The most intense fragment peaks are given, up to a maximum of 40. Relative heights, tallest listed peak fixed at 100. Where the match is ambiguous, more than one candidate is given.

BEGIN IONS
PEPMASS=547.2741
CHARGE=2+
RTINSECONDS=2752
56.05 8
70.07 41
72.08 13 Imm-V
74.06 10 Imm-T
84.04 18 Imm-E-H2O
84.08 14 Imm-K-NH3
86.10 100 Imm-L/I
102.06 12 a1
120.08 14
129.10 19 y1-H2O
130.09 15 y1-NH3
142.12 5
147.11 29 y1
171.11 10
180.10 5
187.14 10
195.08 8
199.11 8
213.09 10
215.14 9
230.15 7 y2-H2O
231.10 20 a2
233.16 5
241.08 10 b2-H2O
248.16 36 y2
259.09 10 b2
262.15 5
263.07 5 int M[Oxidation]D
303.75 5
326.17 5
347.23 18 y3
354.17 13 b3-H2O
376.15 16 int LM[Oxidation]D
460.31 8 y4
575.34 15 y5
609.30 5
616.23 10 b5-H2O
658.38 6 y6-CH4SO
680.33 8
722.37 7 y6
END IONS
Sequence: EELM[Oxidation]DIVTK
Match probability: 0.99
Precursor mass error: -3.3 ppm; Explained intensity: 72%; Bonds covered: 7 of 8; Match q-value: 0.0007; Measured neutral mass: 1092.534 Da; Residues the ladder does not order: none

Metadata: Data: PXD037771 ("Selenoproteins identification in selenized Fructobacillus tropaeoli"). The specimen is from Fructobacillus tropaeoli. The sample: strain: CRL 2034; material: cell-free extract; medium: MRSf; time: 24 h growth; extract: size-exclusion chromatography selenium peak fraction, trypsin digest. The digesting enzyme was trypsin. Instrument used: Q Exactive HF. Fragmentation used: HCD.